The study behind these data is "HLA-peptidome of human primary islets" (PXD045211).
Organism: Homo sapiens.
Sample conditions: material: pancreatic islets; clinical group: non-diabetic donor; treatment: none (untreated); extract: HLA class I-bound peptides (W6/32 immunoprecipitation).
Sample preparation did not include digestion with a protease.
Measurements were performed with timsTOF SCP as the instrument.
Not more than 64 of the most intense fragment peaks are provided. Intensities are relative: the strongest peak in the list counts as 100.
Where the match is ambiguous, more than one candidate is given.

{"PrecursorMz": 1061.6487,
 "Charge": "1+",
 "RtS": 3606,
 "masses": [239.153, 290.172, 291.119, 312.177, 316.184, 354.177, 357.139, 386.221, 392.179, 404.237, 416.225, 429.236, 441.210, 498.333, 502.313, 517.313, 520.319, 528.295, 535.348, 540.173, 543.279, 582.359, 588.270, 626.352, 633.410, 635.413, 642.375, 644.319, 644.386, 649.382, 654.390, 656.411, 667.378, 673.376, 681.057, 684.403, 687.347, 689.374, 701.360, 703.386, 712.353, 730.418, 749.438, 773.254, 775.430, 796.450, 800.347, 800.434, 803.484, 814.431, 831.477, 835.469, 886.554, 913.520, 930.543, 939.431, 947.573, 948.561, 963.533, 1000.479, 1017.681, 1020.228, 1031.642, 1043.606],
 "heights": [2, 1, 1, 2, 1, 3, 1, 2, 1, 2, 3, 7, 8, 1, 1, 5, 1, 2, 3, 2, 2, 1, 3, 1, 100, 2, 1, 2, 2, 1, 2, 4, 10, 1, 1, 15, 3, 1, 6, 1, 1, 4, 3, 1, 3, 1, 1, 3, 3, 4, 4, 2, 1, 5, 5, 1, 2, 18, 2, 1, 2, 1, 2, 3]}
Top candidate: LLSDVRFVL (very high)
Chemical formula: C50H84N12O13 | Calculated mass: 1060.6281 Da | Precursor error: +12.6 ppm | Explained intensity: 64% | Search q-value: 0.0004 | Precursor neutral mass: 1060.641 Da | Order not fixed by the main ion series: S3-D4, V5-R6
Fragment assignments:
  429.236 b4
  502.313 internal VRFV
  517.313 y4-NH3
  633.410 y5
  656.411 a6
  667.378 b6-NH3
  684.403 b6
  730.418 y6-H2O
  803.484 a7
  831.477 b7
  835.469 y7
  913.520 b8-NH3
  930.543 b8
  948.561 y8